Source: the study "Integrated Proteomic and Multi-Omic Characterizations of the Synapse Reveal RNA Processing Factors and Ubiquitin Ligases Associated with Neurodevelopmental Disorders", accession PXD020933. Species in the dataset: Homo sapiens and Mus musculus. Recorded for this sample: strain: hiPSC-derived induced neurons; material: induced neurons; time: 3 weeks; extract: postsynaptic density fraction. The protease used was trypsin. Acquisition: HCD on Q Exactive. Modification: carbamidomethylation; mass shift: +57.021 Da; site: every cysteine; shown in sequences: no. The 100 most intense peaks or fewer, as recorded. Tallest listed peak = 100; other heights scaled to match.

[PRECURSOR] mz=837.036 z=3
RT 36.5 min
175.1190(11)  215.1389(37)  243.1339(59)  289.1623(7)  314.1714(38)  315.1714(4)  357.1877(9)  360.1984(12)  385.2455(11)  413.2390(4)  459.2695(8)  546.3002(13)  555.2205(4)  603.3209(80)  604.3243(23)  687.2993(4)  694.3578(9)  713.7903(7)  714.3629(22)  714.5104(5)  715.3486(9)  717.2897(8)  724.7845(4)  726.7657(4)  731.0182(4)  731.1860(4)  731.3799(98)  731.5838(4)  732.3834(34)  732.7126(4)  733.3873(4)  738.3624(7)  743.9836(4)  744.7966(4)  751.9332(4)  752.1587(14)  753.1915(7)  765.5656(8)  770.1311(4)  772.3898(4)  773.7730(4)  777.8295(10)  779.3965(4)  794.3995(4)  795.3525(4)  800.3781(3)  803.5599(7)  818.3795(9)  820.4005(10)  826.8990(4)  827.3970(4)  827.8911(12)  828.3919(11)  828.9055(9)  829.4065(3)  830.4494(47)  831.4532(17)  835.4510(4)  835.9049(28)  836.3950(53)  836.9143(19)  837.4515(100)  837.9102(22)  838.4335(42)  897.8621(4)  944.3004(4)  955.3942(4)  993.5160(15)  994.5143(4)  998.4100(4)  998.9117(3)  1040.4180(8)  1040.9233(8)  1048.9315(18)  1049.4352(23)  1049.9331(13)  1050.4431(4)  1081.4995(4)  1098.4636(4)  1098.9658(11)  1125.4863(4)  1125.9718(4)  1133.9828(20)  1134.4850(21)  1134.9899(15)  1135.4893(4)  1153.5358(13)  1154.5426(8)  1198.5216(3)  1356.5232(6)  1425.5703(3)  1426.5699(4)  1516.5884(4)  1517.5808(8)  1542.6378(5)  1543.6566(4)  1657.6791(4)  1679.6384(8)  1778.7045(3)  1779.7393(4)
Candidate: LEAVTSNHDGGCDCYVQGSVANR
Estimated probability: 99%
Chemical formula: C100H157N33O39S2 | Calculated monoisotopic mass: 2508.0758 Da | Source protein: Synaptotagmin-13 (SYT13, Q7L8C5) | Residues: 180-202 | Protein's organism: Homo sapiens | Observed mass: 2508.086 Da | Residues whose order the peaks leave open: S6-N7, C12-D13
Annotation: y1+ = 175.1190, a2+ = 215.1389, b2+ = 243.1339, y2+ = 289.1623, b3+ = 314.1714, b3+ isotope = 315.1714, y7-H2O++ = 357.1877, y3+ = 360.1984, a4+ = 385.2455, b4+ = 413.2390, y4+ = 459.2695, y5+ = 546.3002, y6+ = 603.3209, y6+ isotope = 604.3243, y7-NH3+ = 714.3629, b7+ = 715.3486, y7+ = 731.3799, y7+ isotope = 732.3834, y7+ 2nd isotope = 733.3873, y8+ = 830.4494, y8+ isotope = 831.4532, y16++ = 897.8621, y9+ = 993.5160, y9+ isotope = 994.5143, y18++ = 998.4100, y18++ isotope = 998.9117, y19-NH3++ = 1040.4180, y19-NH3++ isotope = 1040.9233, y19++ = 1048.9315, y19++ isotope = 1049.4352, y19++ 2nd isotope = 1049.9331, y19++ 3rd isotope = 1050.4431, b11+ = 1081.4995, y20++ = 1098.4636, y20++ isotope = 1098.9658, y21-NH3++ = 1125.4863, y21++ = 1133.9828, y21++ isotope = 1134.4850, y21++ 2nd isotope = 1134.9899, y21++ 3rd isotope = 1135.4893, y10+ = 1153.5358, y10+ isotope = 1154.5426, y22++ = 1198.5216, b13+ = 1356.5232, b14+ = 1516.5884, y14+ = 1542.6378, y15+ = 1657.6791, b15+ = 1679.6384, b16+ = 1778.7045